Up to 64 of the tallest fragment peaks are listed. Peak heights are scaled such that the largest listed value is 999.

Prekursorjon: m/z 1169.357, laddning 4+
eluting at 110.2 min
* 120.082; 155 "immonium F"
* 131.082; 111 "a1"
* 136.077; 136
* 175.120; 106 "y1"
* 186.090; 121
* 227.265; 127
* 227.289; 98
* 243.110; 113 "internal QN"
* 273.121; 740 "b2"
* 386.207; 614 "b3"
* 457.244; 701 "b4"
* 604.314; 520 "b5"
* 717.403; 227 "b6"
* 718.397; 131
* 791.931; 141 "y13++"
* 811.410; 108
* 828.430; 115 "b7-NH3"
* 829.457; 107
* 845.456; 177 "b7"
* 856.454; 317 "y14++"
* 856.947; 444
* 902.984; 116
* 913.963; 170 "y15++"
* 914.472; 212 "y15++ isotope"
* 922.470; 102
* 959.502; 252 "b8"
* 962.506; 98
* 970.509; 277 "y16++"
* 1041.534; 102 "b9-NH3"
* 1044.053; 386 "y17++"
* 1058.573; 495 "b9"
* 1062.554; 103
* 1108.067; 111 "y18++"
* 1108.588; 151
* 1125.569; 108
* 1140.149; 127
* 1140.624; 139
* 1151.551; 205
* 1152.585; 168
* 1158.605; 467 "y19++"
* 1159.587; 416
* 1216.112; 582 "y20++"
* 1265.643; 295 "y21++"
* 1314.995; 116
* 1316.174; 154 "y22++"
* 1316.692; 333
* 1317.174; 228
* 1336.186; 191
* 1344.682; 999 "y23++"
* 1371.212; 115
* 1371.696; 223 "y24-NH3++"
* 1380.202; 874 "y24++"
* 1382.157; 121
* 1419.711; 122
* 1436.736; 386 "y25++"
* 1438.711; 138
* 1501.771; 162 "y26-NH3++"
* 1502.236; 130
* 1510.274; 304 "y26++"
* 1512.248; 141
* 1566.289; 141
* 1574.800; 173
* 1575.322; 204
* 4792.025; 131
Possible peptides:
- [+57.0215]-TNIAFLQNVLNNQQFLAGTVDTQFIDENPELFQLRPAQNR (moderate)

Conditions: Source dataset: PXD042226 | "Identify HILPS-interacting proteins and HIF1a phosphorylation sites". The sample comes from Homo sapiens. Sample details: material: RNA pull-down eluate; treatment: bait: biotinylated sense HILPS RNA. Digestion enzyme: trypsin. Fragmentation by HCD; spectra measured on Q Exactive.